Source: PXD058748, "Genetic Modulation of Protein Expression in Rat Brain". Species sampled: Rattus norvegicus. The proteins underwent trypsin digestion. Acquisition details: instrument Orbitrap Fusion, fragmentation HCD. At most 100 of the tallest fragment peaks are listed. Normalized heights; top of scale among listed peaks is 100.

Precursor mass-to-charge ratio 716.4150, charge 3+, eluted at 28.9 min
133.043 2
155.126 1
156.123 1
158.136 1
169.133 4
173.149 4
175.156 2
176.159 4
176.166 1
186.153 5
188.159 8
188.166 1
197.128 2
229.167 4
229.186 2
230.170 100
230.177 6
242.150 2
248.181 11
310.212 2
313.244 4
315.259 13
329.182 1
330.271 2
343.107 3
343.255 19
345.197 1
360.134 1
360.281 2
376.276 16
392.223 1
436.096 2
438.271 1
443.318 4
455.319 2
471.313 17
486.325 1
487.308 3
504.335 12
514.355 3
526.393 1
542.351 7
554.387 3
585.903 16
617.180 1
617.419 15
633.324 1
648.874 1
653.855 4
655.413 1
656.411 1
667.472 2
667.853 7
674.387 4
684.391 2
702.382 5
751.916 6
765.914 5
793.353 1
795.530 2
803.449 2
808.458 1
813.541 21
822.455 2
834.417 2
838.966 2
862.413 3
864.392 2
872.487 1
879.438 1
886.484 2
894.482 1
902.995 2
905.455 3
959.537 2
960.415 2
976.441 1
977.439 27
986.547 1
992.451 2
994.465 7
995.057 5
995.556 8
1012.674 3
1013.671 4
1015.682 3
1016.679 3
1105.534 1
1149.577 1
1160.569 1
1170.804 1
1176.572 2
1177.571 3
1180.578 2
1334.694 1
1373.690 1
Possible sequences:
#1 [TMT6plex]-LQAC[Carbamidomethyl]C[Carbamidomethyl]DK[TMT6plex]PVLQK[TMT6plex] (0.99)
Modifications: a TMT 6/10/11-plex tag on the N-terminus, carbamidomethylation on C4, carbamidomethylation on C5, a TMT 6/10/11-plex tag on K7 and a TMT 6/10/11-plex tag on K12 | Theoretical neutral mass: 2146.2211 Da | Precursor error: +1.0 ppm | Intensity explained: 70% | Bond coverage: 10 of 11 | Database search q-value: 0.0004 | Protein's organism: Rattus norvegicus | Order not shown by the fragments: P8-V9
Identified fragments: 133.043 is imm(C(cam)), 169.133 is int. PV-CO, 197.128 is int. PV, 230.170 is intact tag, 242.150 is int. LQ, 310.212 is int. PVL, 315.259 is a1, 343.255 is b1, 360.134 is int. QAC[Carbamidomethyl], 376.276 is y1, 436.096 is int. C[Carbamidomethyl]C[Carbamidomethyl]D, 438.271 is int. PVLQ, 443.318 is a2, 455.319 is int. K[TMT6plex]P, 471.313 is b2, 486.325 is y2-H2O, 487.308 is y2-NH3, 504.335 is y2, 514.355 is a3, 542.351 is b3, 554.387 is int. K[TMT6plex]PV, 585.903 is y6 2+, 617.419 is y3, 633.324 is int. C[Carbamidomethyl]DK[TMT6plex], 667.472 is int. K[TMT6plex]PVL, 667.853 is b7 2+, 674.387 is a4, 702.382 is b4, 765.914 is b9 2+, 793.353 is int. C[Carbamidomethyl]C[Carbamidomethyl]DK[TMT6plex], 803.449 is y9 2+, 813.541 is y5, 822.455 is b10 2+, 834.417 is a5, 838.966 is y10 2+, 862.413 is b5, 886.484 is b11 2+, 894.482 is y11-NH3 2+, 902.995 is y11 2+, 960.415 is b6-NH3, 977.439 is b6, 1170.804 is y6, 1334.694 is b7